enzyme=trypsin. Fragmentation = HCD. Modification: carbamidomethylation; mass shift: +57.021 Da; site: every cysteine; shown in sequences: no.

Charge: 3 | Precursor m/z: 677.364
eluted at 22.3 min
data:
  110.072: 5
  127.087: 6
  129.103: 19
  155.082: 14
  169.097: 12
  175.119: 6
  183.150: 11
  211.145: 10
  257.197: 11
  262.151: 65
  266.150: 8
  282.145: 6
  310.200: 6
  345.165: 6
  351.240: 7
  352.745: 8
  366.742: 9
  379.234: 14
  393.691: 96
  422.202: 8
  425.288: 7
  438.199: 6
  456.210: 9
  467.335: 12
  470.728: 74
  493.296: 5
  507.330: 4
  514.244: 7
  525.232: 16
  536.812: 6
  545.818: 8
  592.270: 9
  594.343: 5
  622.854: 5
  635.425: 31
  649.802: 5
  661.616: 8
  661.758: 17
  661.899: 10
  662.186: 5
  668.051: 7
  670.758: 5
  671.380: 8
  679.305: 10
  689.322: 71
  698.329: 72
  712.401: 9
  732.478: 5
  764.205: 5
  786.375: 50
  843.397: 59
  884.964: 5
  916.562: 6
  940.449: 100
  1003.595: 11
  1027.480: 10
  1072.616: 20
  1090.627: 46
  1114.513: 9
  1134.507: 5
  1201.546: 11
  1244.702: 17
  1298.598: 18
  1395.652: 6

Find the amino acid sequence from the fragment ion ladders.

Charge 3+ and m/z 677.364 put the neutral mass of the precursor at 2029.070 Da.

y ladder from the C-terminus, baseline water + proton = 19.018:
y1 175.119: +156.101 = R
y2 262.151: +87.032 = S
y ion 592.270: +330.119 = a gap of unknown composition
y ion 689.322: +97.052 = P
y ion 786.375: +97.053 = P
y ion 843.397: +57.022 = G
y ion 940.449: +97.052 = P
y ion 1027.480: +87.031 = S
y ion 1114.513: +87.033 = S
y ion 1201.546: +87.033 = S
y ion 1298.598: +97.052 = P
y ion 1395.652: +97.054 = P
The last y ion falls 634.43 short of MH+, which corresponds to a gap of unknown composition

In the b series, reading runs from the N-terminus and begins at a proton (1.007):
b2 257.197: +256.190 = a mass that would fit K + K
b4 425.288: +168.091 = a gap that fits A + P (order open)
b6 635.425: +210.137 = a gap that fits L/I + P (order open)
b7 732.478: +97.053 = P
b9 916.562: +184.084 = a gap that fits P + S (order open)
b10 1003.595: +87.033 = S
b11 1090.627: +87.032 = S
b13 1244.702: +154.075 = a gap that fits G + P (order open)

Reading, N- to C-terminus: {256.190}{168.091}{210.137}PPSSSPGPP{330.119}SR (unresolved stretches are given as masses).

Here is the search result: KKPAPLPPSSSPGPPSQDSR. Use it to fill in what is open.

- KK: calculated 256.190, observed 256.190
- PA: calculated 168.090, observed 168.091
- PL: calculated 210.137, observed 210.137
- SQD: calculated 330.118, observed 330.119
Calculated mass 2029.059 Da; observed 2029.070 Da.

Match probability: 0.99
Interpreted peaks: 127.087 (int PG-CO) | 129.103 (b2++) | 155.082 (int PG) | 169.097 (int PA) | 175.119 (y1) | 183.150 (int PL-CO) | 211.145 (int PL) | 257.197 (b2) | 262.151 (y2) | 266.150 (int PAP) | 282.145 (int PPS) | 345.165 (y6++) | 366.742 (b7++) | 379.234 (int PAPL) | 393.691 (y7++) | 422.202 (y8++) | 425.288 (b4) | 456.210 (int PPSSS) | 470.728 (y9++) | 493.296 (b10-H2O++) | 514.244 (y10++) | 525.232 (int PPSQD) | 536.812 (b11-H2O++) | 545.818 (b11++) | 592.270 (y5) | 594.343 (b12++) | 622.854 (b13++) | 635.425 (b6) | 649.802 (y13++) | 671.380 (b14++) | 689.322 (y6) | 698.329 (y14++) | 732.478 (b7) | 786.375 (y7) | 843.397 (y8) | 884.964 (b18++) | 916.562 (b9) | 940.449 (y9) | 1003.595 (b10) | 1027.480 (y10) | 1072.616 (b11-H2O) | 1090.627 (b11) | 1114.513 (y11) | 1201.546 (y12) | 1244.702 (b13) | 1298.598 (y13) | 1395.652 (y14)